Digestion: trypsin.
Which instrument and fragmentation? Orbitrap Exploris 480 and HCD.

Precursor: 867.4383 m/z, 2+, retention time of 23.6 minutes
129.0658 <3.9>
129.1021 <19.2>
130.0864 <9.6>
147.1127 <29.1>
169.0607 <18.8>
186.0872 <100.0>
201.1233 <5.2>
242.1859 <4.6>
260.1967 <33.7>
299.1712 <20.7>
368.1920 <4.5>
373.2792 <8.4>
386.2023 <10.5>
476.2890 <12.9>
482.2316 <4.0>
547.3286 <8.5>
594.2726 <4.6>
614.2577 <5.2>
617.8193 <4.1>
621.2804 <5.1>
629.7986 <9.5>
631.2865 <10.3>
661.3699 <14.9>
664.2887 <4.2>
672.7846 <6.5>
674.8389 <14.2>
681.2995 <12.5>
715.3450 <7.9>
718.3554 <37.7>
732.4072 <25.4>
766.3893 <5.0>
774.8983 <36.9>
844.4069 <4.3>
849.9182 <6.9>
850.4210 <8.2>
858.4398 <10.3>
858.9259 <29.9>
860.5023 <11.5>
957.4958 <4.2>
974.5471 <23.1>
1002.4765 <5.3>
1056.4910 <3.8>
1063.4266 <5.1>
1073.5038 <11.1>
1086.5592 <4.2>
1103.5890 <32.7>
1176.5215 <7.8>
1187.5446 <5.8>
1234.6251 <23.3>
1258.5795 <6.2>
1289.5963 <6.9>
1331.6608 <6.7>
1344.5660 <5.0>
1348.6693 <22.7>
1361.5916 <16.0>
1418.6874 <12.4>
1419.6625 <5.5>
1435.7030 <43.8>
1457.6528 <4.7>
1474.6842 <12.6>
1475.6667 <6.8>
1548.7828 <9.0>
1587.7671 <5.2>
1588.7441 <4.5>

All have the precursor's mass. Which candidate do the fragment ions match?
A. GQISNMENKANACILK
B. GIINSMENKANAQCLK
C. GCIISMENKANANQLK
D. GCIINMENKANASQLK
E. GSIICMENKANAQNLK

GQISNMENKANACILK (A).

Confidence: near certain
Labelled peaks: 186.09 -> b2, 1435.70 -> y13, 718.36 -> y13++, 774.90 -> y14++, 260.20 -> y2, 1103.59 -> y10, 858.93 -> precursor-NH3++, 147.11 -> y1, 732.41 -> y7, 1234.63 -> y11, 974.55 -> y9, 1348.67 -> y12, 299.17 -> b3, 129.10 -> y1-H2O, 169.06 -> b2-NH3, 1361.59 -> b13, 661.37 -> y6, 674.84 -> y12++, 476.29 -> y4, 1474.68 -> b14, 681.30 -> b13++, 1418.69 -> y13-NH3, 860.50 -> y8, 1073.50 -> b10, 386.20 -> b4, 631.29 -> b6, 858.44 -> precursor-H2O++, 130.09 -> y1-NH3, 629.80 -> b12++, 1548.78 -> y14, 547.33 -> y5, 373.28 -> y3, 672.78 -> b13-NH3++, 1258.58 -> b12, 1187.54 -> b11, 1002.48 -> b9, 614.26 -> b6-NH3, 201.12 -> int IS, 1587.77 -> b15, 621.28 -> b12-NH3++, 766.39 -> y14-NH3++, 1344.57 -> b13-NH3, 1457.65 -> b14-NH3, 242.19 -> y2-H2O, 594.27 -> b11++, 368.19 -> b4-H2O, 1086.56 -> y10-NH3, 617.82 -> y11++, 482.23 -> b5-H2O